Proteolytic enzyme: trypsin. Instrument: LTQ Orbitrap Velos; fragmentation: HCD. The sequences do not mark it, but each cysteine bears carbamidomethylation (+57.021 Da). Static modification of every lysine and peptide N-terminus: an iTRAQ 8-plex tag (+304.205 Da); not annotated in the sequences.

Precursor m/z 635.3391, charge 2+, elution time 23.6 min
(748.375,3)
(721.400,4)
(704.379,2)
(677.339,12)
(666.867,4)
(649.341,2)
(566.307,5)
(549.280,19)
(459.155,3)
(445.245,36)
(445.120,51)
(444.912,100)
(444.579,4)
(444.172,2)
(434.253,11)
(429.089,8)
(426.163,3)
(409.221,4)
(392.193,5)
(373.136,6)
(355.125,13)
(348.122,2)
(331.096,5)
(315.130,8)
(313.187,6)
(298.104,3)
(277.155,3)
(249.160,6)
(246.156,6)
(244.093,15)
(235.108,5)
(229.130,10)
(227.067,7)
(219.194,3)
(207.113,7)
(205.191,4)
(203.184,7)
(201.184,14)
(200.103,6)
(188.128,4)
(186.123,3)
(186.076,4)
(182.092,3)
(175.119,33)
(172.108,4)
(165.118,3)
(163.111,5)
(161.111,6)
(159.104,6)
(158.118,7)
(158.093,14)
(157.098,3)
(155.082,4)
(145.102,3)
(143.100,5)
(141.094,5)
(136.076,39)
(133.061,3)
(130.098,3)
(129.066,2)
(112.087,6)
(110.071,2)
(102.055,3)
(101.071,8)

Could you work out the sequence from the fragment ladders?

The neutral mass calculated from the precursor m/z 635.3391 and charge 2+ is 1268.664 Da.

y ladder (C-terminus first), start = water + proton (19.018):
y1 175.119: +156.101 = R
y2 246.156: +71.037 = A
y3 409.221: +163.065 = Y
y? 721.400: +312.179 = a gap that this step does not resolve
Step from the last y ion to MH+: 548.27 = perhaps D + E, after taking off the terminal +304.21 (order unknown)

From a start of one proton (1.007), the b ions read from the N-terminal end:
b1 434.253: +433.246 = E with the terminal +304.21
b2 549.280: +115.027 = D
b3 677.339: +128.059 = Q
b4 748.375: +71.036 = A

From b 748.375, y 409.221 and the neutral mass: 113.08 = L/I

The peptide in the match is EDQALYAR, at 1268.667 Da by calculation. The steps do not tell L from I, so the letters chosen there are not shown by the ladders.

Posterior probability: 0.99
Fragment assignments: 136.076 = Imm-Y, 175.119 = y1, 549.280 = b2, 158.093 = y1-17, 677.339 = b3, 434.253 = b1, 229.130 = y2-17, 315.130 = int. DQA, 101.071 = Imm-Q, 313.187 = int. QAL, 246.156 = y2, 112.087 = Imm-R-17, 392.193 = y3-17, 721.400 = y6, 409.221 = y3, 102.055 = Imm-E, 748.375 = b4, 649.341 = a3, 704.379 = y6-17